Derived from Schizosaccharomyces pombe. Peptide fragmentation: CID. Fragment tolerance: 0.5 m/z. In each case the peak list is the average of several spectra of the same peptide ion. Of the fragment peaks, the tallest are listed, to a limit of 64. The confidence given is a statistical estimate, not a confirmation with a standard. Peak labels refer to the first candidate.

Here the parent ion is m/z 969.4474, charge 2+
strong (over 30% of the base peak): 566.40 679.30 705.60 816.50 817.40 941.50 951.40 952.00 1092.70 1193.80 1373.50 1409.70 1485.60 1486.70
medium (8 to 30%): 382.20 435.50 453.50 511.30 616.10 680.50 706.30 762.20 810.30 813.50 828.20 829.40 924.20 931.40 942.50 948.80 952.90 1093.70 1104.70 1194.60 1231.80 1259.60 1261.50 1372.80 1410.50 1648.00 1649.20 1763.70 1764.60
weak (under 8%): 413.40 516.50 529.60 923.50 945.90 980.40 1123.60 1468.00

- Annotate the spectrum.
  453.50 → y3+
566.40 → y4+
679.30 → y5+
816.50 → y6+
1092.70 → y8+
1193.80 → y9+
1409.70 → y11+
705.60 → y11++
813.50 → y13++
616.10 → b6+
1259.60 → b11+
1372.80 → b12+
1485.60 → b13+
1763.70 → b15+
382.20 → b4-H2O+
511.30 → b5-H2O+
828.20 → b8-H2O+
941.50 → b9-H2O+
1104.70 → b10-H2O+
1468.00 → b13-H2O+
931.40 → a9+
817.40 → y6+ M+1
1093.70 → y8+ M+1
1410.50 → y11+ M+1
1486.70 → b13+ M+1
1764.60 → b15+ M+1

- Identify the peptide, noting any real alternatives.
    E(pyro)SNSESETLYHLIYDR - 0.99